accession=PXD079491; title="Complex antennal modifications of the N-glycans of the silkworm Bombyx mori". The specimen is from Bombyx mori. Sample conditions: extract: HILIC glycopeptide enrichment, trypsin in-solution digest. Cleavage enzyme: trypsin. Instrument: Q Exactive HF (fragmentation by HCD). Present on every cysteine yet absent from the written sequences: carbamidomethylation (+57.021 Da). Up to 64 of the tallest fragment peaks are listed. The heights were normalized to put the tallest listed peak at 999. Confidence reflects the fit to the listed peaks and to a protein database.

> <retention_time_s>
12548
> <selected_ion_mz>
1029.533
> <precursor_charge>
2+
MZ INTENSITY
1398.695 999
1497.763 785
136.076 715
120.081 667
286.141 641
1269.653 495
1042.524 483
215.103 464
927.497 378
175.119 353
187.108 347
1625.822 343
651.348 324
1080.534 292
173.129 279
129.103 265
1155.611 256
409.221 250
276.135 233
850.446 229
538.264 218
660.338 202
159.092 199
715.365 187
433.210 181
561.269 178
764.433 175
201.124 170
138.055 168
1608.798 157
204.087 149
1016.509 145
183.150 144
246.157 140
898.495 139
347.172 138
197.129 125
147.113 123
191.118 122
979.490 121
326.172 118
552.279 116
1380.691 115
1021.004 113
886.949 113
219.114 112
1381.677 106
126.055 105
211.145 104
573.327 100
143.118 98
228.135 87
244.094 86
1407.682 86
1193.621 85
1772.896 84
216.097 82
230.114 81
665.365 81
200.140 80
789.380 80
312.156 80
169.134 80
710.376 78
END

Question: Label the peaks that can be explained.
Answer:
175.119 y1+ +R
246.157 y2+ +A
409.221 y3+ +Y
538.264 y4+ +E
651.348 y5+ +L
764.433 y6+ +I
927.497 y7+ +Y
1042.524 y8+ +D
1155.611 y9+ +L
1269.653 y10+ +N
1398.695 y11+ +E
1497.763 y12+ +V
1625.822 y13+ +Q
1772.896 y14+ +F
886.949 y14++
215.103 b2+ +DV
286.141 b3+ +A
433.210 b4+ +F
561.269 b5+ +Q
660.338 b6+ +V
789.380 b7+ +E
1016.509 b9+ +NL
1407.682 b12+ +DYI
1380.691 y11-H2O+
1381.677 y11-NH3+
1608.798 y13-NH3+
187.108 a2+
1021.004 prec-NH3++
191.118 internal-AF-CO
200.140 internal-QV-CO
216.097 internal-EN-CO
219.114 internal-AF
228.135 internal-QV
244.094 internal-EN
276.135 internal-FQ
347.172 internal-AFQ
120.081 F immonium
136.076 Y immonium

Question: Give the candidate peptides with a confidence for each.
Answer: DVAFQVENLDYILEYAR [almost certain, 99%]

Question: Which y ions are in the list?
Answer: y1, y2, y3, y4, y5, y6, y7, y8, y9, y10, y11, y12, y13 and y14.

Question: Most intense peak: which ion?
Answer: It is y11+ at m/z 1398.695: the last 11 residues (ENLDYILEYAR), charge 1+.

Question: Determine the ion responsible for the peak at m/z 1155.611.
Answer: The ion observed at m/z 1155.611 is y9+. It represents the last 9 residues (LDYILEYAR), charge 1+.

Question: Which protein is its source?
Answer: 4-hydroxyphenylpyruvate dioxygenase (A0A8R2G765), residues 95 to 111.